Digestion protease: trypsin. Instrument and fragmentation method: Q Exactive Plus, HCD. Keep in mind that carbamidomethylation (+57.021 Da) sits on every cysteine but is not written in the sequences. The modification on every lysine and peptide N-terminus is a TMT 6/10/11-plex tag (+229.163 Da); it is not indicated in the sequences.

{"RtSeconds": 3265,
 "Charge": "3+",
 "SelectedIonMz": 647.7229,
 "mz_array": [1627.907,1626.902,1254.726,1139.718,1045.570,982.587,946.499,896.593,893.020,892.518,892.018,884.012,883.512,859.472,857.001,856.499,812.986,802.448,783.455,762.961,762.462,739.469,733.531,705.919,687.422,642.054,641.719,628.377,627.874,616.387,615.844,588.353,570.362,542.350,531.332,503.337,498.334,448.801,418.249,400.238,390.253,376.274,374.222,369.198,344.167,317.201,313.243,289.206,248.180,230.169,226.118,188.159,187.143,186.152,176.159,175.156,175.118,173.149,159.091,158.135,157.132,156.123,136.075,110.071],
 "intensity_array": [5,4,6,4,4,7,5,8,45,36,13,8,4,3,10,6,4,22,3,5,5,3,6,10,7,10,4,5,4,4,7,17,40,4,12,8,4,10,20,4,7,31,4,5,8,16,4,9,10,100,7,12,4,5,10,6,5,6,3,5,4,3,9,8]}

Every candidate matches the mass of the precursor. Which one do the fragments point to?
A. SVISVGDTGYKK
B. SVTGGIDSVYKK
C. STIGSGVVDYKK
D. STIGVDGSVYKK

Final answer: D, STIGVDGSVYKK. Looking at matched b and y ions, we get 9 for A, 11 for B, 13 for C and 21 for D.

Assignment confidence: 99%
Fragment matches: 136.08 imm Y, 230.17 whole tag, 289.21 a1, 317.20 b1, 376.27 y1, 390.25 a2, 400.24 b2-H2O, 418.25 b2, 448.80 y3^2+, 498.33 y4^2+, 503.34 a3, 531.33 b3, 570.36 y6^2+, 588.35 b4, 627.87 y7^2+, 628.38 y7^2+ 13C, 641.72 prec-H2O^3+, 642.05 prec-NH3^3+, 687.42 b5, 705.92 y9^2+, 733.53 y2, 762.46 y10^2+, 762.96 y10^2+ 13C, 783.46 b11^2+, 802.45 b6, 812.99 y11^2+, 859.47 b7, 896.59 y3, 946.50 b8, 1045.57 b9, 1139.72 y6